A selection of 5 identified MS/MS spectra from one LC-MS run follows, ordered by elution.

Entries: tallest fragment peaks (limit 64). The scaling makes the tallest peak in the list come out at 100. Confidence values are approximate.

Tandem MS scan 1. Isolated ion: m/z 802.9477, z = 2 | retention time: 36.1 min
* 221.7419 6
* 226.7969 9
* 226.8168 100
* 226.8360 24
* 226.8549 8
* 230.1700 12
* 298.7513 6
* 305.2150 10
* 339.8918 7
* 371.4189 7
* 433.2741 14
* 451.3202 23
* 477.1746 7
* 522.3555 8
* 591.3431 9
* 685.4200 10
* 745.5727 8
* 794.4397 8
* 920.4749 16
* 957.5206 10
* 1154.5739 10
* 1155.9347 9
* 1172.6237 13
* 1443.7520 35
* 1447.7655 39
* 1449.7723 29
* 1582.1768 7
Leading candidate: [TMTpro]-QTGGSGQYAK[TMTpro]
Probability correct: 0.99
Peak labels: 451.32 (y(1)) | 522.36 (y(2)) | 685.42 (y(3)) | 1172.62 (y(9)) | 433.27 (b(1)) | 591.34 (b(3)) | 920.47 (b(7)) | 1154.57 (b(9)) | 794.44 (parent-NH3²⁺) | 305.22 (cleaved tag)

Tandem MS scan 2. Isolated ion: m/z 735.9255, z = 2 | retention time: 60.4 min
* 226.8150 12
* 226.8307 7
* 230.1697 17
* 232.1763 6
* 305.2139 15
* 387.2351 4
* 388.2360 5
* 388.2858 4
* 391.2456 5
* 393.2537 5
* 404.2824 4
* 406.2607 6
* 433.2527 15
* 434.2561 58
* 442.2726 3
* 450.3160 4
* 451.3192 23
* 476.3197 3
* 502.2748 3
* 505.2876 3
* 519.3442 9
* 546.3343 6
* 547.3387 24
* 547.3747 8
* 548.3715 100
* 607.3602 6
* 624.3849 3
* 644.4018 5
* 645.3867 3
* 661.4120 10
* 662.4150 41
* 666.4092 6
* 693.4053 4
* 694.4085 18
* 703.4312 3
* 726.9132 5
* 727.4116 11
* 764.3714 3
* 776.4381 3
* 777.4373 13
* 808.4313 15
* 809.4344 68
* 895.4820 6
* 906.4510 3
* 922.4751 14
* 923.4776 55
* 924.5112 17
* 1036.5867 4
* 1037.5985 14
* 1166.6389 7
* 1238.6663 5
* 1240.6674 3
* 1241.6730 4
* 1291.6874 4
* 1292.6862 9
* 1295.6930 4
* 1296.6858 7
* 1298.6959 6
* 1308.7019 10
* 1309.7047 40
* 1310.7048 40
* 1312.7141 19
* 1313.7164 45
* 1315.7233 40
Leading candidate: [TMTpro]-EIFDNPK[TMTpro]
Probability correct: 0.99
Peak labels: 451.32 (y(1)) | 548.37 (y(2)) | 662.42 (y(3)) | 777.44 (y(4)) | 924.51 (y(5)) | 1037.60 (y(6)) | 434.26 (b(1)) | 547.34 (b(2)) | 694.41 (b(3)) | 809.43 (b(4)) | 923.48 (b(5)) | 644.40 (y(3)-H2O) | 645.39 (y(3)-NH3) | 906.45 (b(5)-NH3) | 406.26 (a(1)) | 519.34 (a(2)) | 666.41 (a(3)) | 895.48 (a(5)) | 726.91 (parent-H2O²⁺) | 727.41 (parent-NH3²⁺) | 305.21 (cleaved tag)

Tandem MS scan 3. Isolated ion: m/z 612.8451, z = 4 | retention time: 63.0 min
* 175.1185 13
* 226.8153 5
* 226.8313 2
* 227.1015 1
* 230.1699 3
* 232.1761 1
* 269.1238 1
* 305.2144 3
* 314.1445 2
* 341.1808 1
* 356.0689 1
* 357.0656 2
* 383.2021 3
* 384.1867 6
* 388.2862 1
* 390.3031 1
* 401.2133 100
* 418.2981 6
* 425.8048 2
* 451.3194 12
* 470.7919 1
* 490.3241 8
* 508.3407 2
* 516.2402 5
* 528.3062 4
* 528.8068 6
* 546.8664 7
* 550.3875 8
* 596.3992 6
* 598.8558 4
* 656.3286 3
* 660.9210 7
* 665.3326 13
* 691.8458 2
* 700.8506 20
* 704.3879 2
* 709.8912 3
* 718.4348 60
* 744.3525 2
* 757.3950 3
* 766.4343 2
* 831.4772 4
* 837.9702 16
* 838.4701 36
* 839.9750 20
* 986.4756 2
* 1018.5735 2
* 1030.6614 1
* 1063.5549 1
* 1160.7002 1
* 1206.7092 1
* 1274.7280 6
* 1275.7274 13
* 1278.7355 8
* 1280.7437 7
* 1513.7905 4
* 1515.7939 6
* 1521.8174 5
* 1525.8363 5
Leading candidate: [TMTpro]-IAVEGHTDSDAIQSGLVK[TMTpro]
Probability correct: 0.90
Peak labels: 451.32 (y(1)) | 550.39 (y(2)) | 418.30 (b(1)) | 665.33 (b(10)²⁺) | 700.85 (b(11)²⁺) | 1513.79 (b(12)) | 757.40 (b(12)²⁺) | 1030.66 (y(7)-H2O) | 709.89 (y(11)-H2O²⁺) | 656.33 (b(10)-H2O²⁺) | 691.85 (b(11)-H2O²⁺) | 390.30 (a(1)) | 305.21 (cleaved tag)
Probably co-isolated: [TMTpro]-IK[TMTpro]ELVEDPER, 3+, precursor 612.70. Ions: 175.12 (y(1)) | 401.21 (y(3)) | 516.24 (y(4)) | 744.35 (y(6)) | 986.48 (y(8))

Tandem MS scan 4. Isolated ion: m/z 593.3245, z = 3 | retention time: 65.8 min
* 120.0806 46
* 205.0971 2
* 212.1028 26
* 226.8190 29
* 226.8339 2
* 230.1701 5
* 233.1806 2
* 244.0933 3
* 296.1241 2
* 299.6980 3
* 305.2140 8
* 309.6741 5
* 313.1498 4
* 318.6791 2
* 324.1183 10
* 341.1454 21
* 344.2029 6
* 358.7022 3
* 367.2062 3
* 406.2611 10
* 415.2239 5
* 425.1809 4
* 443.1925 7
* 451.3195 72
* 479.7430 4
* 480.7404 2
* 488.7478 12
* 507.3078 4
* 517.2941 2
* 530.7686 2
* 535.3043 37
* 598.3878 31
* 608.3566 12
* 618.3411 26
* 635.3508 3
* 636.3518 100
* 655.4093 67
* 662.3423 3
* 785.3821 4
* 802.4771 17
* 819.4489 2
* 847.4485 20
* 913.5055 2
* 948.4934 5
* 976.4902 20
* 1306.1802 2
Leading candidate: [TMTpro]-TETPNEFGFK[TMTpro]
Probability correct: 0.99
Peak labels: 451.32 (y(1)) | 598.39 (y(2)) | 299.70 (y(2)²⁺) | 655.41 (y(3)) | 802.48 (y(4)) | 415.22 (y(8)³⁺) | 406.26 (b(1)) | 535.30 (b(2)) | 636.35 (b(3)) | 847.45 (b(5)) | 976.49 (b(6)) | 913.51 (y(5)-H2O) | 517.29 (b(2)-H2O) | 618.34 (b(3)-H2O) | 507.31 (a(2)) | 608.36 (a(3)) | 819.45 (a(5)) | 948.49 (a(6)) | 205.10 (internal FG) | 212.10 (internal PN) | 244.09 (internal NE) | 313.15 (internal TPN) | 341.15 (internal PNE) | 120.08 (imm. F) | 305.21 (cleaved tag)

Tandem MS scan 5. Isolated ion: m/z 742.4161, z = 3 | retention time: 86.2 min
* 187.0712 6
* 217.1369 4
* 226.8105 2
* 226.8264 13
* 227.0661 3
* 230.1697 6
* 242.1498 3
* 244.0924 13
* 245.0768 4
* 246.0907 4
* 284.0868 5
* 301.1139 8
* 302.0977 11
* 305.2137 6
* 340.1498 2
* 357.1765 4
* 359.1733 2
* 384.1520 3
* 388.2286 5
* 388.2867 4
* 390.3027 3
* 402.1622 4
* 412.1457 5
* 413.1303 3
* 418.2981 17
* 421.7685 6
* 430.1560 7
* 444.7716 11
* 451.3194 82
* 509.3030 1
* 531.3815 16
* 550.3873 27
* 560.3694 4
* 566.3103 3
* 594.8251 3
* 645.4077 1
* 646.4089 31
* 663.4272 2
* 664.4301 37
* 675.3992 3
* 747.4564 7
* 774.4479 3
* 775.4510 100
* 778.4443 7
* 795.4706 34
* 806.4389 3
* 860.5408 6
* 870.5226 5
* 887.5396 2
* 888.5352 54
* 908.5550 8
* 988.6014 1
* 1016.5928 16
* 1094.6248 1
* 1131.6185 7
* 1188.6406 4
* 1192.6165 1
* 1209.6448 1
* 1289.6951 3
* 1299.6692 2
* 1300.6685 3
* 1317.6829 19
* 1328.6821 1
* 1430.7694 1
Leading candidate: [TMTpro]-LLDEIQDGEIMNVK[TMTpro]
Probability correct: 0.99
Peak labels: 451.32 (y(1)) | 550.39 (y(2)) | 664.43 (y(3)) | 795.47 (y(4)) | 908.56 (y(5)) | 1094.62 (y(7)) | 1209.64 (y(8)) | 418.30 (b(1)) | 531.38 (b(2)) | 646.41 (b(3)) | 775.45 (b(4)) | 888.54 (b(5)) | 1016.59 (b(6)) | 1131.62 (b(7)) | 1188.64 (b(8)) | 1317.68 (b(9)) | 1430.77 (b(10)) | 778.44 (y(4)-NH3) | 1192.62 (y(8)-NH3) | 870.52 (b(5)-H2O) | 1299.67 (b(9)-H2O) | 1300.67 (b(9)-NH3) | 390.30 (a(1)) | 747.46 (a(4)) | 860.54 (a(5)) | 988.60 (a(6)) | 1289.70 (a(9)) | 187.07 (internal GE) | 227.07 (internal DE-H2O) | 242.15 (internal IQ) | 244.09 (internal QD) | 245.08 (internal DE) | 246.09 (internal MN) | 284.09 (internal DGE-H2O) | 301.11 (internal QDG) | 302.10 (internal DGE) | 357.18 (internal IQD) | 359.17 (internal IMN) | 430.16 (internal QDGE) | 305.21 (cleaved tag)

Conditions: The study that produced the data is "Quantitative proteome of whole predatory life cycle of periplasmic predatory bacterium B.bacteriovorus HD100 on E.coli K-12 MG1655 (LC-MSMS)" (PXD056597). Biological source: Bdellovibrio bacteriovorus HD100. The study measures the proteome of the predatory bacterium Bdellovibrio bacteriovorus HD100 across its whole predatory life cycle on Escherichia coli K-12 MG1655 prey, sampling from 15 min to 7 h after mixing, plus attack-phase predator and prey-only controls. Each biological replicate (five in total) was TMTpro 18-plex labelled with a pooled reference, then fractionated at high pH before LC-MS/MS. Sample details: strain: HD100 and K-12 MG1655; material: cell pellet; genotype: wild type; medium: Ca/HEPES buffer. Digested with trypsin. The experiment used Orbitrap Fusion Lumos as its mass spectrometer.